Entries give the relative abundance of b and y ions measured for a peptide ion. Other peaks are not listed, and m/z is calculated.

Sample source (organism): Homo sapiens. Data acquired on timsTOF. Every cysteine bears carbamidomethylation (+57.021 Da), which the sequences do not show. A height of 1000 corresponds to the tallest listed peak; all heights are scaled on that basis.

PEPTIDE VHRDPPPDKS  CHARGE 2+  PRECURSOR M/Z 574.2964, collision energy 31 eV
> 393.236/598 [b3]
> 508.263/1000 [b4]
> 543.277/563 [y5]
> 605.315/851 [b5]
> 640.330/828 [y6]
> 702.368/402 [b6]
> 914.448/632 [b8]

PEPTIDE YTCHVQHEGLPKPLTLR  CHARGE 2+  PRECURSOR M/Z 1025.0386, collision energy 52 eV
> 288.203/756 [y2]
> 562.208/618 [b4]
> 599.388/390 [y5]
> 661.276/1000 [b5]
> 789.335/211 [b6]
> 824.535/406 [y7]
> 926.394/610 [b7]
> 937.619/390 [y8]
> 994.641/480 [y9]
> 1055.436/114 [b8]
> 1123.683/89 [y10]
> 1260.742/895 [y11]
> 1388.801/203 [y12]

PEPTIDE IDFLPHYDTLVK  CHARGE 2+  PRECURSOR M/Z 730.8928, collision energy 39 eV
> 229.118/595 [b2]
> 376.187/969 [b3]
> 460.313/237 [y4]
> 489.271/626 [b4]
> 575.340/321 [y5]
> 723.382/489 [b6]
> 738.403/641 [y6]
> 875.462/519 [y7]
> 886.446/298 [b7]
> 972.515/687 [y8]
> 1085.599/771 [y9]
> 1102.520/1000 [b9]

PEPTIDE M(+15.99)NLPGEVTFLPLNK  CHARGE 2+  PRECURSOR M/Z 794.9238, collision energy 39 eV
> 262.086/404 [b2]
> 374.240/265 [y3]
> 375.170/1000 [b3]
> 471.293/411 [y4]
> 584.377/311 [y5]
> 658.286/417 [b6]
> 731.445/656 [y6]
> 832.493/384 [y7]
> 858.403/643 [b8]
> 931.561/292 [y8]
> 1117.625/351 [y10]
> 1214.678/179 [y11]

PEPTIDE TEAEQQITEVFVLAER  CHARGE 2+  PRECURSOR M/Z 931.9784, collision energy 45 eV
> 302.135/268 [b3]
> 304.162/411 [y2]
> 375.199/347 [y3]
> 431.177/1000 [b4]
> 488.283/490 [y4]
> 559.236/311 [b5]
> 587.351/237 [y5]
> 687.294/253 [b6]
> 734.420/763 [y6]
> 800.378/595 [b7]
> 833.488/763 [y7]
> 901.426/347 [b8]
> 962.531/295 [y8]
> 1030.469/247 [b9]
> 1063.578/869 [y9]
> 1129.537/300 [b10]
> 1176.662/395 [y10]
> 1304.721/284 [y11]
> 1432.779/300 [y12]
> 1559.795/47 [b14]

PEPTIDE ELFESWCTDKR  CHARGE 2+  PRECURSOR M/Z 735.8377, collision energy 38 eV
> 243.134/291 [b2]
> 303.214/486 [y2]
> 390.202/359 [b3]
> 418.241/227 [y3]
> 519.245/604 [b4]
> 519.289/714 [y4]
> 606.277/482 [b5]
> 679.319/700 [y5]
> 865.398/673 [y6]
> 952.431/1000 [y7]
> 1081.473/345 [y8]
> 1228.542/304 [y9]

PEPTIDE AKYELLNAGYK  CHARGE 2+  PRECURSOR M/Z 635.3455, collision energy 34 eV
> 363.203/595 [b3]
> 367.198/422 [y3]
> 605.329/509 [b5]
> 665.362/1000 [y6]
> 778.446/785 [y7]
> 907.488/422 [y8]
> 1070.552/466 [y9]

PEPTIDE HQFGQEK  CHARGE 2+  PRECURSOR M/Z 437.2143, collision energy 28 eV
> 404.214/829 [y3]
> 413.193/325 [b3]
> 461.235/504 [y4]
> 598.273/1000 [b5]
> 608.304/658 [y5]
> 736.362/598 [y6]

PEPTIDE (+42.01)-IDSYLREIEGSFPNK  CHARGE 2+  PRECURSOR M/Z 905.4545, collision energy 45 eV
> 261.156/1000 [y2]
> 358.208/597 [y3]
> 592.309/728 [y5]
> 634.308/930 [b5]
> 649.330/281 [y6]
> 778.373/763 [y7]
> 790.409/500 [b6]
> 891.457/649 [y8]
> 1161.579/614 [b9]

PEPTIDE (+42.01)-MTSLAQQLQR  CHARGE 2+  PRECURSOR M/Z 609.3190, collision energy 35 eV
> 275.106/651 [b2]
> 544.320/578 [y4]
> 672.379/1000 [y5]
> 743.416/1000 [y6]
> 856.500/495 [y7]
> 943.532/716 [y8]

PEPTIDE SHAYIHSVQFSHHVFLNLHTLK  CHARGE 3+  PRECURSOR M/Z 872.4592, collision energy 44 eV
> 225.098/356 [b2]
> 296.135/517 [b3]
> 361.245/651 [y3]
> 459.199/403 [b4]
> 512.254/349 [b9^2]
> 572.283/423 [b5]
> 611.388/235 [y5]
> 629.304/530 [b11^2]
> 679.888/537 [y11^2]
> 697.834/751 [b12^2]
> 709.342/450 [b6]
> 725.430/315 [y6]
> 796.938/1000 [y13^2]
> 889.432/497 [b15^2]
> 985.583/503 [y8]
> 1002.995/477 [b17^2]
> 1022.547/631 [y17^2]
> 1079.089/705 [y18^2]
> 1160.621/436 [y19^2]
> 1196.140/503 [y20^2]

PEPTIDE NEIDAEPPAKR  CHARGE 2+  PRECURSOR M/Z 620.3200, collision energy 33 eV
> 244.093/580 [b2]
> 357.177/328 [b3]
> 471.304/277 [y4]
> 472.204/103 [b4]
> 543.241/174 [b5]
> 568.357/1000 [y5]
> 672.284/641 [b6]
> 697.399/431 [y6]
> 768.436/482 [y7]
> 883.463/656 [y8]
> 996.547/272 [y9]

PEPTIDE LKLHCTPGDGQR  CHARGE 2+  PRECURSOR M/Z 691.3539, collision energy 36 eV
> 360.199/1000 [y3]
> 475.226/900 [y4]
> 492.329/667 [b4]
> 629.300/850 [y6]
> 652.360/917 [b5]
> 730.348/950 [y7]
> 753.408/550 [b6]
> 850.460/183 [b7]
> 890.378/533 [y8]
> 907.482/333 [b8]
> 1022.509/567 [b9]
> 1027.437/733 [y9]
> 1140.521/767 [y10]